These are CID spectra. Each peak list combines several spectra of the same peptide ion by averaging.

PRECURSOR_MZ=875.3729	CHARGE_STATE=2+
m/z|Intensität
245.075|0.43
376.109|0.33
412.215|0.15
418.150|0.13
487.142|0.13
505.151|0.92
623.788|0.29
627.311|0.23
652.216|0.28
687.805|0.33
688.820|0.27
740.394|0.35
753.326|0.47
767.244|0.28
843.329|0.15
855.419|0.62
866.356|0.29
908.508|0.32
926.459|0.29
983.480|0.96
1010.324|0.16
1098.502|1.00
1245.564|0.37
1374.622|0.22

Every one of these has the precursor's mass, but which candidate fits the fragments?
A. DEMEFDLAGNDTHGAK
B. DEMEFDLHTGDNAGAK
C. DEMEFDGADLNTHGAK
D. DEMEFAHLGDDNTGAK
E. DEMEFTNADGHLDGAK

C, which is DEMEFDGADLNTHGAK. Matched ions (b and y): 12 for A, 11 for B, 16 for C, 9 for D and 9 for E.

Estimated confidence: confident
Explained peaks:
245.08	b2
376.11	b3
487.14	b4-18
505.15	b4
627.31	y6
652.22	b5
687.81	y13^2
740.39	y7
753.33	y14^2
767.24	b6
855.42	y8
866.36	parent-18^2
926.46	y9
983.48	y10
1010.32	b9
1098.50	y11
1245.56	y12
1374.62	y13